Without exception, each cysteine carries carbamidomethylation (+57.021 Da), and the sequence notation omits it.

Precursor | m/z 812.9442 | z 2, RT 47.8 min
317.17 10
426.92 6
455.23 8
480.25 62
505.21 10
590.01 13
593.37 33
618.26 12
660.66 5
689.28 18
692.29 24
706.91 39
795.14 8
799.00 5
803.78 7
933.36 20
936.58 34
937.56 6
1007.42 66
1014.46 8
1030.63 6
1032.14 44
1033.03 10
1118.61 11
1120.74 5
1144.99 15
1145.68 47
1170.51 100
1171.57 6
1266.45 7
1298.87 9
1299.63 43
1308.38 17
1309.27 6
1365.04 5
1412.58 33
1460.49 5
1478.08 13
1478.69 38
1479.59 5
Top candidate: VLLEYADEVIYGLK - high, 99%
Modifications: none
Chemical formula: C77H121N15O23
Theoretical neutral mass: 1623.8760 Da
Precursor mass error: -1.3 ppm
Bonds covered: 10 of 13
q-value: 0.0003
Neutral mass: 1623.874 Da
Residues whose order the peaks leave open: V1-L2, D7-E8, G12-L13
Peak assignments: 1170.51 = y10, 1007.42 = y9, 480.25 = y4, 1145.68 = b10, 1032.14 = b9, 1299.63 = y11, 706.91 = y12^2, 1478.69 = b13, 936.58 = y8, 1412.58 = y12, 593.37 = y5, 692.29 = y6, 933.36 = b8, 689.28 = b6, 1308.38 = b11, 618.26 = b5, 317.17 = y3, 1033.03 = b9 isotope, 455.23 = b4, 1014.46 = b9-H2O, 803.78 = parent-H2O^2, 1309.27 = b11 isotope, 937.56 = y8 isotope, 1171.57 = y10 isotope, 1479.59 = b13 isotope, 1460.49 = b13-H2O

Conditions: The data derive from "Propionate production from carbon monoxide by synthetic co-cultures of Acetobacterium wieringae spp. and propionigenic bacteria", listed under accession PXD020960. The study covers Acetobacterium wieringae and Anaerotignum neopropionicum DSM 3847. The sample: strain: Acetobacterium wieringae strain JM + Anaerotignum neopropionicum DSM 3847; material: cell pellet; treatment: carbon monoxide with 20 mM acetate; medium: basal medium with 1 mM formate, 0.1 g/L yeast extract, 20 mM acetate, CO/N2/CO2 (50:30:20) headspace; time: day 4; extract: SDS lysate, in-gel trypsin digest; fraction: gel slice 1. The protease here was trypsin. MS2 spectra: CID, acquired on LTQ Orbitrap. The fragment scans are low resolution (about ±0.5 m/z).